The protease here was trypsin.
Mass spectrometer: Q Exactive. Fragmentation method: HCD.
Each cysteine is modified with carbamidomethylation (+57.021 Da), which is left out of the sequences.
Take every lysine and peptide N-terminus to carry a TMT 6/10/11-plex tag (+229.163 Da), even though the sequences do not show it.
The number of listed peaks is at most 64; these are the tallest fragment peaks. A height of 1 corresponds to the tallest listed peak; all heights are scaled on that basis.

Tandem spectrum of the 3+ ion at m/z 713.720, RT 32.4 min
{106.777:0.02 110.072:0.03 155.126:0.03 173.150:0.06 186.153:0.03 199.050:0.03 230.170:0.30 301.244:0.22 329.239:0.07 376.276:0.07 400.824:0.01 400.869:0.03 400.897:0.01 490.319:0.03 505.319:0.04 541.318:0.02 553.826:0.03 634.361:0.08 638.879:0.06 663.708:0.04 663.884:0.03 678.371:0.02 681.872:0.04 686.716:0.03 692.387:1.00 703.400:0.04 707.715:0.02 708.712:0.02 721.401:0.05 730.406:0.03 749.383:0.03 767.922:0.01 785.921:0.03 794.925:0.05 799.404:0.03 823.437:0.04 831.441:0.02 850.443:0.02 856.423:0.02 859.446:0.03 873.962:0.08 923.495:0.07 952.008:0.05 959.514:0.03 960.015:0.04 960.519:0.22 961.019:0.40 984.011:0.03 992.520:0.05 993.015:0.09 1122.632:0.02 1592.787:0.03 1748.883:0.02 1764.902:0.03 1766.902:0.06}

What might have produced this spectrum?
  VM[+15.9949]EEEGLKDEEK | confident, 99%

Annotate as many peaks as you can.
whole tag (230.170); a1 (301.244); b1 (329.239); y1 (376.276); y2 (505.319); b3-CH4SO (541.318); y5++ (553.826); y3 (634.361); y7++ (638.879); precursor-CH4SO+++ (692.387); y8++ (703.400); precursor-H2O+++ (707.715); y4 (749.383); y9++ (767.922); b5-CH4SO (799.404); y10-H2O++ (823.437); b6-CH4SO (856.423)

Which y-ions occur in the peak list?
y1, y2, y3, y4, y5, y7, y8 and y9.

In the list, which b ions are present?
b1.

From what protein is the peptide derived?
non-specific serine/threonine protein kinase (Stk38, A0A8I6GKQ3), residues 185 to 196.

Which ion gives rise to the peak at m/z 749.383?
m/z 749.383 = y4; the last 4 residues (DEEK), charge 1+.